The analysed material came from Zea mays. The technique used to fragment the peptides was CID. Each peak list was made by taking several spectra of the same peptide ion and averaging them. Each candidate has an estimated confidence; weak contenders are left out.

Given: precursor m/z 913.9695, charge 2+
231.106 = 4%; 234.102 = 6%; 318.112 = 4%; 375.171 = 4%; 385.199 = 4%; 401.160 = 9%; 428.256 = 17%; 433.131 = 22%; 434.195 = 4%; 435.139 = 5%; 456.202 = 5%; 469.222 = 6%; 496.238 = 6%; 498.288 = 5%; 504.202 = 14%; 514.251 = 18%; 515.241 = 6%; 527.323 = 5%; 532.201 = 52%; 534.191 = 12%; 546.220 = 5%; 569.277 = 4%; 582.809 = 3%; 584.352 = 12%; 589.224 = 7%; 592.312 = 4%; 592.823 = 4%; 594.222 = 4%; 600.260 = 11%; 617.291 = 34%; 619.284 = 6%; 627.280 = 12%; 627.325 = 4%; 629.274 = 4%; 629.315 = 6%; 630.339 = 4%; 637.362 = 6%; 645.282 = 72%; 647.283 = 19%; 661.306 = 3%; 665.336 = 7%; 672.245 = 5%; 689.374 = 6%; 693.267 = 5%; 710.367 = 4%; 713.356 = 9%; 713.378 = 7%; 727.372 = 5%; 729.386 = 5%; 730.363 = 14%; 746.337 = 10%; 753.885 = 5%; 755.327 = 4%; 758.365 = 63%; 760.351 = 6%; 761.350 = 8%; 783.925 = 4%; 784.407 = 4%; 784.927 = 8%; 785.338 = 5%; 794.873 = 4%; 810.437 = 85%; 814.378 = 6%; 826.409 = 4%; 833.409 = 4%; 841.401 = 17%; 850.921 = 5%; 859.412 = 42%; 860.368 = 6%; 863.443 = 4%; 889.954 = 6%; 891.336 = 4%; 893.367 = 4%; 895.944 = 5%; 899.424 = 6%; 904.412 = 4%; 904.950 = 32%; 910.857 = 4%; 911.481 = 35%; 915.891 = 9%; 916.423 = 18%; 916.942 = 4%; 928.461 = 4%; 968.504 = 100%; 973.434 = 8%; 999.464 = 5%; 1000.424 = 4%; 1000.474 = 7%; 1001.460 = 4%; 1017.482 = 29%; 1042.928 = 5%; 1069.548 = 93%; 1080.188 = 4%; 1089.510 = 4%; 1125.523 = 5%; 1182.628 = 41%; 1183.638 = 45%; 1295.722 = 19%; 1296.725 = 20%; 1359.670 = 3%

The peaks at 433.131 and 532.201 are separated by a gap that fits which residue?
The gap is 99.070, which matches valine (V), residue mass 99.068.

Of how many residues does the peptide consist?
It has 18 residues.

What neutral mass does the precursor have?
1825.924 Da, which is the difference m/z − 1.00728 multiplied by 2.

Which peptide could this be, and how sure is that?
MEGDVILTGTPEGVGPVR 0.99

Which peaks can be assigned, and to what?
968.504 [y10] | 1069.548 [y11] | 810.437 [y8] | 645.282 [b6] | 758.365 [b7] | 532.201 [b5] | 1183.638 [y12 iso1] | 859.412 [b8] | 1182.628 [y12] | 911.481 [y9] | 617.291 [a6] | 904.950 [parent-H2O^2] | 1017.482 [b10] | 433.131 [b4] | 1296.725 [y13 iso1] | 1295.722 [y13] | 916.423 [b9] | 841.401 [b8-H2O] | 428.256 [y4] | 504.202 [a5] | 730.363 [a7] | 627.280 [b6-H2O] | 401.160 [internal-EGDV] | 713.378 [y7] | 689.374 [y14-NH3^2] | 999.464 [b10-H2O] | 527.323 [y5] | 318.112 [b3] | 783.925 [y16^2] | 385.199 [internal-GDVI] | 582.809 [y12-H2O^2]

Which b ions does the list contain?
b3, b4, b5, b6, b7, b8, b9 and b10.

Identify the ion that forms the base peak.
The ion at m/z 968.504 is y10, corresponding to the last 10 residues (GTPEGVGPVR), charge 1+.